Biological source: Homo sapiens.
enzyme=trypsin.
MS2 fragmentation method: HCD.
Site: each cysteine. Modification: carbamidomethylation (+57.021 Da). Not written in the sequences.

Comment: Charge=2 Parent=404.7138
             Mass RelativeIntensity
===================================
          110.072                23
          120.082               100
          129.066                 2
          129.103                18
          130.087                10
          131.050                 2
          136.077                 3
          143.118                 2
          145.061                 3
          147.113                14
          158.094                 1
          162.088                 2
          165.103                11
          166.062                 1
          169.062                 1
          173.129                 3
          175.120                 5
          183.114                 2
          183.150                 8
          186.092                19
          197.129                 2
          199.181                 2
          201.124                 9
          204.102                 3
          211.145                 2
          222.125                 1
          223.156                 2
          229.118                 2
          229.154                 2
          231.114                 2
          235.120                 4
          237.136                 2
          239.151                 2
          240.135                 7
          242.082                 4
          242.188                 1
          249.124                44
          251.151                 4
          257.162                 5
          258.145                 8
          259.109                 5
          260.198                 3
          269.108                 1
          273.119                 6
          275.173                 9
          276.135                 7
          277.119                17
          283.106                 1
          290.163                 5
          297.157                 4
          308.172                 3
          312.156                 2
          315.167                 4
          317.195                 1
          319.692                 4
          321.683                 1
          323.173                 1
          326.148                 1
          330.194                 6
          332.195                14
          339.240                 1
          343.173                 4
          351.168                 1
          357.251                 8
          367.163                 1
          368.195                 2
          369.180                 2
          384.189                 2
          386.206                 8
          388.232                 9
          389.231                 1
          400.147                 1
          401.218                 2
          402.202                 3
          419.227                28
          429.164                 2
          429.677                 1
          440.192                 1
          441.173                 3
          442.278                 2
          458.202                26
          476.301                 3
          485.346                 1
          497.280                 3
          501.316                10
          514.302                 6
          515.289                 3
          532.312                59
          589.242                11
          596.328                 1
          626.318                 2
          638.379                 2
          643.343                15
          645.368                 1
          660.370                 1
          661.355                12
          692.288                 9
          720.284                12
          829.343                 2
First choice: FQ(deam)LSGQK [near certain]
Molecular formula: C36H57N9O12
Calculated monoisotopic mass: 807.4127 Da
Error: +0.5 ppm
Explained intensity: 59%
Bond coverage: 6 of 6
Interpreted peaks: F immonium = 120.082; y1-H2O+ = 129.103; y1-NH3+ = 130.087; int. SG = 145.061; y1+ = 147.113; int. LS-CO = 173.129; int. LS-H2O = 183.114; int. LS = 201.124; a2+ = 249.124; y2-H2O+ = 257.162; y2-NH3+ = 258.145; b2-H2O+ = 259.109; int. SGQ = 273.119; y2+ = 275.173; b2+ = 277.119; y3-NH3+ = 315.167; y3+ = 332.195; int. LSGQ = 386.206; y4-H2O+ = 401.218; y4-NH3+ = 402.202; y4+ = 419.227; y5-H2O+ = 514.302; y5-NH3+ = 515.289; y5+ = 532.312; y6-H2O+ = 643.343; y6+ = 661.355